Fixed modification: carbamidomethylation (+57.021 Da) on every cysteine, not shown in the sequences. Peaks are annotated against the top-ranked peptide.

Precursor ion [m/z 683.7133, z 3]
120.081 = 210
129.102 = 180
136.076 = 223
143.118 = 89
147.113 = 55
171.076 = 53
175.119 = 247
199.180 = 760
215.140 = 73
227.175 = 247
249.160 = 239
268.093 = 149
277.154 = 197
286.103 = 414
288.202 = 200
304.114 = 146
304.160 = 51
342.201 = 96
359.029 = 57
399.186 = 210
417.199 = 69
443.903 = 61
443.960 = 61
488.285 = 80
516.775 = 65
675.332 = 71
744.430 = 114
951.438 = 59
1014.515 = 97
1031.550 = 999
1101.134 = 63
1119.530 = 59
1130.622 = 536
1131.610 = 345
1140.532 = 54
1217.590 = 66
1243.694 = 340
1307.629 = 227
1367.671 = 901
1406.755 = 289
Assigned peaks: 1031.55: y9, 199.18: a2, 1130.62: y10, 286.10: internal DST-H2O, 1243.69: y11, 1406.76: y12, 175.12: y1, 227.18: b2, 249.16: internal IY-CO, 136.08: imm(Y), 288.20: y2, 277.15: internal IY, 304.11: internal DST, 744.43: y6, 1014.52: y9-NH3, 342.20: b3, 488.29: y4, 215.14: internal TI, 417.20: internal IDST
Ranked matches:
- IIDSTIYLVGTEQKAEIR 0.99
Theoretical neutral mass: 2048.1154 Da
Precursor error: +1.3 ppm
Neutral mass: 2048.118 Da
Order not fixed by the main ion series: S4-I6, G10-E12, Q13-K14, A15-E16

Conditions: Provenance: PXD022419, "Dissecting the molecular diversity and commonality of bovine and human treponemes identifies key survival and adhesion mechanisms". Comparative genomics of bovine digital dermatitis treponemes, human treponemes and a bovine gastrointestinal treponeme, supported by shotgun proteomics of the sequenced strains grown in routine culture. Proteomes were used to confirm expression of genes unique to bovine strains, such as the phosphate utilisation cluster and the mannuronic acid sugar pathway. Experimental condition: material: cell pellet. The digesting enzyme was trypsin. Acquisition instrument: Q Exactive.